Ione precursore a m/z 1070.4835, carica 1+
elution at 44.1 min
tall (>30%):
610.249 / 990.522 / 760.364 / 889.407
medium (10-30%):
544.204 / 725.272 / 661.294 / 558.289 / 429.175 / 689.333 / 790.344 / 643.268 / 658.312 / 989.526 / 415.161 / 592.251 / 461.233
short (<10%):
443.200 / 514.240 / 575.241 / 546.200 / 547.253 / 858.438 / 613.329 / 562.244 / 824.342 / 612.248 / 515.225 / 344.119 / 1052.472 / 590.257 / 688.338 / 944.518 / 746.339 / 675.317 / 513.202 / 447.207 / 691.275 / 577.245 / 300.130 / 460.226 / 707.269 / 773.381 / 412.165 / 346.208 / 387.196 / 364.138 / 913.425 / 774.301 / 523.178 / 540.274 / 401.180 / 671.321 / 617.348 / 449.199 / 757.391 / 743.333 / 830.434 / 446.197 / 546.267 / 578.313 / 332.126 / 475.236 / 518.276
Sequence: FVVDPMAEY
Estimated confidence: 0.99
Modified residues: none | Explained intensity: 51% | Bonds covered: 7 of 8 | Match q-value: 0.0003 | Order not shown by the fragments: F1-V2
Annotated peaks: 513.202 y4 | 610.249 y5 | 725.272 y6 | 824.342 y7 | 346.208 b3 | 461.233 b4 | 558.289 b5 | 689.333 b6 | 760.364 b7 | 889.407 b8 | 592.251 y5-H2O | 707.269 y6-H2O | 540.274 b5-H2O | 671.321 b6-H2O | 1052.472 p-H2O | 300.130 internal PMA | 332.126 internal MAE | 344.119 internal DPM | 415.161 internal DPMA | 429.175 internal PMAE

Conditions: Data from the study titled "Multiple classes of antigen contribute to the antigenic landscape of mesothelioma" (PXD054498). Species of origin: Homo sapiens. Prep note: protease digestion skipped. Measurements were performed with Bruker Daltonics timsTOF series as the instrument.